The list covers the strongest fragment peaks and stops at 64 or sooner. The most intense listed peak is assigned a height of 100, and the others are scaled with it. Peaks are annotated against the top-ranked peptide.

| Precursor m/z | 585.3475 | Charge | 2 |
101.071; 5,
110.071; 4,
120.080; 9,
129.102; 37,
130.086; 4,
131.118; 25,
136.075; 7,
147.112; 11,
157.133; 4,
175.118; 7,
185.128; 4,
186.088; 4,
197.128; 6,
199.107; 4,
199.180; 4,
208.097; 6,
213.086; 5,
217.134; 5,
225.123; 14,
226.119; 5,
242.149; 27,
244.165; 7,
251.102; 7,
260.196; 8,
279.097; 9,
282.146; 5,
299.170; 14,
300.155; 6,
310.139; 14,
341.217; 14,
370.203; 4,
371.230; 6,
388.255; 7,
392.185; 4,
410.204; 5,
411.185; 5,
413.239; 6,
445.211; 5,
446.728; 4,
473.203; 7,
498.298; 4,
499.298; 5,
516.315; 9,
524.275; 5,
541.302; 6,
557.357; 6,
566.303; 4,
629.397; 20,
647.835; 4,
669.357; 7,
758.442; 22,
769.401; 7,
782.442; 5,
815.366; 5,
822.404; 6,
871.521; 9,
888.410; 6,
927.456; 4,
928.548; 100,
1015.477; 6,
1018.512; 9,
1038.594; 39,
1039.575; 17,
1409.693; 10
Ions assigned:
928.548  y8
1038.594  y9-H2O
129.102  y1-H2O
242.149  b2
758.442  y6
629.397  y5
1039.575  y9-NH3
225.123  b2-NH3
299.170  b3
147.112  y1
871.521  y7
516.315  y4
260.196  y2
388.255  y3
300.155  int(GLE)
413.239  int(GLEL)
371.230  y3-NH3
541.302  b5
101.071  imm. Q
524.275  b5-NH3
782.442  b7
282.146  b3-NH3
186.088  int(QG)
130.086  y1-NH3
Shortlist:
1) IQGLELQQIK, near certain, 99%
PTMs: none
Chemical formula: C52H92N14O16
Bond coverage: 8 of 9
Neutral mass: 1168.680 Da
Order taken from the database: I1-Q2

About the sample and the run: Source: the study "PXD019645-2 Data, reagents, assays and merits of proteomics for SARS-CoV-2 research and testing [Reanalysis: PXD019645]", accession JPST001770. Enzyme used for proteolysis: trypsin. Spectra from Orbitrap Fusion Lumos.